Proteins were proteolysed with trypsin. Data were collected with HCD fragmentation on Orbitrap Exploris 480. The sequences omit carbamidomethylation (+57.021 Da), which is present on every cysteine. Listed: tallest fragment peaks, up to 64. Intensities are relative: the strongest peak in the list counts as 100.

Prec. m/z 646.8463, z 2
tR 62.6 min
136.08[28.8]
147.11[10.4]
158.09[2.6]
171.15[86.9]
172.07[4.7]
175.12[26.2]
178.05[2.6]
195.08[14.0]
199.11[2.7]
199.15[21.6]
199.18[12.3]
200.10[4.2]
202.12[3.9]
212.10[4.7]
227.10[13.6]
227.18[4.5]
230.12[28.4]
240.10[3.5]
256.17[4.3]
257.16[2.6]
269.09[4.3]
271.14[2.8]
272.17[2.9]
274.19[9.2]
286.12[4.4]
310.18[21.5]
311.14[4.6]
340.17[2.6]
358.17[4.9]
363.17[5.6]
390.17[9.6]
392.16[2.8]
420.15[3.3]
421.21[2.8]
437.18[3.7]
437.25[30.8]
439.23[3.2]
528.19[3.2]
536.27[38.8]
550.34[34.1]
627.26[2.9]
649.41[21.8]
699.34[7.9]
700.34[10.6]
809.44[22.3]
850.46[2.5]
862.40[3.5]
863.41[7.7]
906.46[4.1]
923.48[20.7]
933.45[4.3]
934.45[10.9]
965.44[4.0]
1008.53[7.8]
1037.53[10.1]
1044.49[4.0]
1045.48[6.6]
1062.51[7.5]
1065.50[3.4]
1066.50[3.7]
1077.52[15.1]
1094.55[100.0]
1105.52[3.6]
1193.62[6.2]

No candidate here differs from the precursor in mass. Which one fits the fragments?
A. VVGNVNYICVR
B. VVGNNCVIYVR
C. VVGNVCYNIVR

Option: B; peptide: VVGNNCVIYVR. Ion matches (b and y): 8 for A, 12 for B and 8 for C.

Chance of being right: 0.98
Peak identities:
* 136.08 = immonium Y
* 158.09 = y1-NH3
* 171.15 = a2
* 172.07 = internal GN
* 175.12 = y1
* 199.15 = b2
* 256.17 = b3
* 257.16 = y2-NH3
* 271.14 = internal VGN
* 274.19 = y2
* 286.12 = internal GNN
* 437.25 = y3
* 550.34 = y4
* 627.26 = b6-NH3
* 649.41 = y5
* 809.44 = y6
* 906.46 = y7-NH3
* 923.48 = y7
* 1037.53 = y8
* 1077.52 = y9-NH3
* 1094.55 = y9
* 1193.62 = y10